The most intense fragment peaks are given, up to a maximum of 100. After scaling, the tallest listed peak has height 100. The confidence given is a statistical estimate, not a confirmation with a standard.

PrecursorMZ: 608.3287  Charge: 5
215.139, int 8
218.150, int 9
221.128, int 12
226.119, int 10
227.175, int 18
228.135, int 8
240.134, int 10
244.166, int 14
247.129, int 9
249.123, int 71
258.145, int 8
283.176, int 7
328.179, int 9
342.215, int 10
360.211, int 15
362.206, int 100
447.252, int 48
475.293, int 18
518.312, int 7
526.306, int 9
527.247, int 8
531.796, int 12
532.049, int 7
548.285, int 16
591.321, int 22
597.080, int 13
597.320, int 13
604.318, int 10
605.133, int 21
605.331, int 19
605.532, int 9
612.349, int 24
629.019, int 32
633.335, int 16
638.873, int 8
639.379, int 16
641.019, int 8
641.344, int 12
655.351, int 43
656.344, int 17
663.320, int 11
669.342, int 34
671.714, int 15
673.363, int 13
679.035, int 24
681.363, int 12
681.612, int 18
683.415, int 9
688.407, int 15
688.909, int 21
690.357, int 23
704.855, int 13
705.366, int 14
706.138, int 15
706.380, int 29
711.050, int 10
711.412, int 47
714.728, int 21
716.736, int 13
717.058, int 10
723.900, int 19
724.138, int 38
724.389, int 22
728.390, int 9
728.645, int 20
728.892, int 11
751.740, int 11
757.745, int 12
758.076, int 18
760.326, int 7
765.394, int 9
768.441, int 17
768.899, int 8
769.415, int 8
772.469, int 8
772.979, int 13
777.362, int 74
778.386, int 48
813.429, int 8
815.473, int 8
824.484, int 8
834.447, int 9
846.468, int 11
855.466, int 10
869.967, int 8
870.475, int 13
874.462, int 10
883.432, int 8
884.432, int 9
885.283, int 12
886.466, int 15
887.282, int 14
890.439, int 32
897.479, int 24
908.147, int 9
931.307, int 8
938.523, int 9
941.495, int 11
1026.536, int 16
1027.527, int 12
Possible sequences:
1) VDRLAGVINFQRPKDPNNLLNDWSQK - 0.90
Modified residues: none
Formula: C134H213N41O40
Monoisotopic mass: 3036.5894 Da
Intensity explained: 24%
Cleavages seen: 11 of 25
From protein: 26S proteasome non-ATPase regulatory subunit 12 (Psmd12, Q9D8W5)
Location: 406-431
Precursor neutral mass: 3036.607 Da
Fragment matches: 228.135 internal-AGV; 258.145 y2-NH3; 362.206 y3; 548.285 y4; 612.349 b6; 641.019 b17 3+; 663.320 y5; 679.035 b18 3+; 711.412 b7; 716.736 b19 3+; 760.326 y6-NH3; 777.362 y6; 824.484 b8; 846.468 b15-H2O 2+; 855.466 b15 2+; 890.439 y7

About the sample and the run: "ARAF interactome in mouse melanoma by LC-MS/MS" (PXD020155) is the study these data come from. Sample source (organism): Mus musculus. Protease for the digest: trypsin. Spectra were acquired by HCD fragmentation; the instrument was Q Exactive HF-X.